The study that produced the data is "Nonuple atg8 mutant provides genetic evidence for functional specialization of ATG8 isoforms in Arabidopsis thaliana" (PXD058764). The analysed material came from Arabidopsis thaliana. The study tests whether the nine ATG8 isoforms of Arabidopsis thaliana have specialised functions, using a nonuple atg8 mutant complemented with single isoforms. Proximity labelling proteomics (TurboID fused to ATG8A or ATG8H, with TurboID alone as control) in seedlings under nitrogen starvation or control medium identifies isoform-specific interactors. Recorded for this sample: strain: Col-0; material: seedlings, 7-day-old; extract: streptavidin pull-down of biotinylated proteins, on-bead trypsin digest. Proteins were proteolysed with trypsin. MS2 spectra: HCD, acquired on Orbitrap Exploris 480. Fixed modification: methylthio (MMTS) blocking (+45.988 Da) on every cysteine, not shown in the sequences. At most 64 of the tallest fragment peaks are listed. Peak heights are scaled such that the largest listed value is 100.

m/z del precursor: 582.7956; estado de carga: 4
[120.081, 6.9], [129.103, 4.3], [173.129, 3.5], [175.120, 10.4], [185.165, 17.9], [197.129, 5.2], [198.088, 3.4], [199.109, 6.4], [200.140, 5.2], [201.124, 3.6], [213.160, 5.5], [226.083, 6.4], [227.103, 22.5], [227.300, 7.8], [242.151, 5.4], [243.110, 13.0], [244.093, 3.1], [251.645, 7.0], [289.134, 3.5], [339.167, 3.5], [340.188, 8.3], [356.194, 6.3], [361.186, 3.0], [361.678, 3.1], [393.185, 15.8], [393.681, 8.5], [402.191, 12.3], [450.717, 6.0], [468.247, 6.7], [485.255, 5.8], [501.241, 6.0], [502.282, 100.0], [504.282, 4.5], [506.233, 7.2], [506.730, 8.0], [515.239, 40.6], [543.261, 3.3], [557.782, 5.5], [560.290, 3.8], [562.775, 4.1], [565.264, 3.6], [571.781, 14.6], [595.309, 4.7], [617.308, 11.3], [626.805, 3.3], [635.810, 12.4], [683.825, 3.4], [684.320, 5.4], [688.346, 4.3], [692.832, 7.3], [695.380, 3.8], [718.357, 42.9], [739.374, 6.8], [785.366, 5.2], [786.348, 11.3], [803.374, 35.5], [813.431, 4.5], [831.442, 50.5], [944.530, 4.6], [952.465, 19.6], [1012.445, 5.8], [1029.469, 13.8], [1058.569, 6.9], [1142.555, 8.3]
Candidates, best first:
1) QAK[+28.0313]GM[+15.9949]QDPEIQNILTDPVMR, probability 0.85
PTMs: dimethylation on K3 and oxidation on M5; Calculated monoisotopic mass: 2327.1614 Da; Error: -3.5 ppm; Intensity explained: 82%; Bonds covered: 13 of 19; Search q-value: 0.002; Neutral mass: 2327.153 Da
Peaks accounted for: 175.12 y1; 502.28 y4; 251.65 y4^2+; 617.31 y5; 718.36 y6; 831.44 y7; 944.53 y8; 1058.57 y9; 560.29 b5; 688.35 b6; 803.37 b7; 402.19 b7^2+; 450.72 b8^2+; 1029.47 b9; 515.24 b9^2+; 1142.56 b10; 571.78 b10^2+; 635.81 b11^2+; 692.83 b12^2+; 289.13 y2-17; 485.26 y4-17; 813.43 y7-18; 543.26 b5-17; 739.37 b7-64; 785.37 b7-18; 786.35 b7-17; 393.19 b7-18^2+; 393.68 b7-17^2+; 1012.45 b9-17; 506.23 b9-18^2+; 506.73 b9-17^2+; 562.78 b10-18^2+; 626.81 b11-18^2+; 683.83 b12-18^2+; 684.32 b12-17^2+; 197.13 int(PV); 199.11 int(PE-28); 227.10 int(PE); 242.15 int(IQ); 243.11 int(QN); 244.09 int(QD); 340.19 int(PEI); 356.19 int(IQN); 468.25 int(PEIQ)